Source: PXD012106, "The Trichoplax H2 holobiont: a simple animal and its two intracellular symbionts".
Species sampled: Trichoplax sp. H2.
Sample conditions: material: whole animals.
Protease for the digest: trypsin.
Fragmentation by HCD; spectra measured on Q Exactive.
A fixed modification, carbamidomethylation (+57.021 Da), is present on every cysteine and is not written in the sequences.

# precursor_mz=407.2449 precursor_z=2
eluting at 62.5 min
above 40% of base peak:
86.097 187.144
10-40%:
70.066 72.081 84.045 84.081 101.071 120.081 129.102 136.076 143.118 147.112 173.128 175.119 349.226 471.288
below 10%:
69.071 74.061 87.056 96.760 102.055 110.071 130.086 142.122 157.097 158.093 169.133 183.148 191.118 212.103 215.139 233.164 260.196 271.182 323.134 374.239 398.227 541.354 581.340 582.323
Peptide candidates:
1. TIQPNLK, 0.99
Elemental formula: C36H64N10O11; Backbone bonds with an ion: 5 of 6; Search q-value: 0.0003; Protein: Death domain-containing protein (TRIADDRAFT_24276, B3RVS2); Observed mass: 812.475 Da
Fragment ions:
ion	m/z
immonium P	70.066
a1	74.061
immonium Q-NH3	84.045
immonium K-NH3	84.081
immonium L/I	86.097
immonium N	87.056
immonium Q	101.071
y1-H2O	129.102
y1-NH3	130.086
y1	147.112
a2	187.144
int PN	212.103
b2	215.139
y2	260.196
y3	374.239
y4	471.288
y5-NH3	582.323